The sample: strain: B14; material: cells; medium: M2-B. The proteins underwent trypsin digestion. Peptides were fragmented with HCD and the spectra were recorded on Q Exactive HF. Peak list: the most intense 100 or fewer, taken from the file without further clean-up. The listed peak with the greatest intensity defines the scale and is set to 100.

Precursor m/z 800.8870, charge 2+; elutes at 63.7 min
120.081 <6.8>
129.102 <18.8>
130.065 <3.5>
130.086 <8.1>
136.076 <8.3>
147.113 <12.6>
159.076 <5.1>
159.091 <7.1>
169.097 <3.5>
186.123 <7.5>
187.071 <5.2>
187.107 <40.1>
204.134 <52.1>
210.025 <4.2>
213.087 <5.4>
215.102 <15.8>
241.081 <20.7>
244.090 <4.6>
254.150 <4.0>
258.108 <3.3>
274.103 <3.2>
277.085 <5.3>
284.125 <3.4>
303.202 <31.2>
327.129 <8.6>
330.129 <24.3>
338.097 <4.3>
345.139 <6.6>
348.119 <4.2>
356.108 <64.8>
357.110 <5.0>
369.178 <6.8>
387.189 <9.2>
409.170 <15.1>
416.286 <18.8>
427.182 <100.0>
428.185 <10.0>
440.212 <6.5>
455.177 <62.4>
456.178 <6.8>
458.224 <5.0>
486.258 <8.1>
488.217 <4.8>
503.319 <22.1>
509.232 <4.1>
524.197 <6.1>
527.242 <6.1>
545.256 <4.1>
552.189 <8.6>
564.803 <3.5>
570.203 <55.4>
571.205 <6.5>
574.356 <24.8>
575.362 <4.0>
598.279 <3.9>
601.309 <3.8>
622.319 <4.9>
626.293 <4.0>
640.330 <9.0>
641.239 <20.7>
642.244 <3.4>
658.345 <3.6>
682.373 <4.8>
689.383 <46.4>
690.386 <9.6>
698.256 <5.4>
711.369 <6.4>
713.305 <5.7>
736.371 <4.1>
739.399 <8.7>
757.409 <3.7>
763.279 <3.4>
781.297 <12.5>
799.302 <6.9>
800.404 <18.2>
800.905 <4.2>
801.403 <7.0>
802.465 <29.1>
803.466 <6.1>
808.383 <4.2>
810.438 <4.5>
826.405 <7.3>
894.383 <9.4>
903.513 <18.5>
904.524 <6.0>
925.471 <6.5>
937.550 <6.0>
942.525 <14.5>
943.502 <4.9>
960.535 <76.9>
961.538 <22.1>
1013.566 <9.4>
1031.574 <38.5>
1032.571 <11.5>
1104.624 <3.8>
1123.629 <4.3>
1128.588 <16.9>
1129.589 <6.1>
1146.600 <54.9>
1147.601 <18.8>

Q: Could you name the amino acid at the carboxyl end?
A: Lysine (K).

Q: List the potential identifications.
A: [-17.0265]-QEDVDAGTIDASLVGK
Estimated confidence: 99%
Other contenders: none

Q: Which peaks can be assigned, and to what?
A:
  129.10 y1-18
  130.09 y1-17
  147.11 y1
  159.08 GT internal
  186.12 y2-18
  187.07 DA internal
  187.11 y2-17
  204.13 y2
  213.09 a2
  215.10 DV internal
  241.08 b2
  244.09 DAG internal
  274.10 DAS internal
  303.20 y3
  330.13 DVD internal
  338.10 b3-18
  345.14 DAGT internal
  356.11 b3
  357.11 b3+i
  387.19 GTID internal
  416.29 y4
  427.18 a4
  428.19 a4+i
  455.18 b4
  456.18 b4+i
  503.32 y5
  552.19 b5-18
  564.80 y12-18(2+)
  570.20 b5
  571.21 b5+i
  574.36 y6
  575.36 y6+i
  641.24 b6
  642.24 b6+i
  689.38 y7
  690.39 y7+i
  698.26 b7
  736.37 y15-18(2+)
  781.30 b8-18
  894.38 b9-18
  903.51 y9
  904.52 y9+i
  942.53 y10-18
  943.50 y10-17
  960.54 y10
  961.54 y10+i
  1013.57 y11-18
  1031.57 y11
  1032.57 y11+i
  1128.59 y12-18
  1129.59 y12-18+i
  1146.60 y12
  1147.60 y12+i

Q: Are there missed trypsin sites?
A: Zero missed sites.

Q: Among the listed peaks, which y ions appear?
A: y1, y2, y3, y4, y5, y6, y7, y9, y10, y11 and y12.

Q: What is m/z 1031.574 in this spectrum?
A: mz=1031.574; ion=y11; description=the last 11 residues (AGTIDASLVGK), charge 1+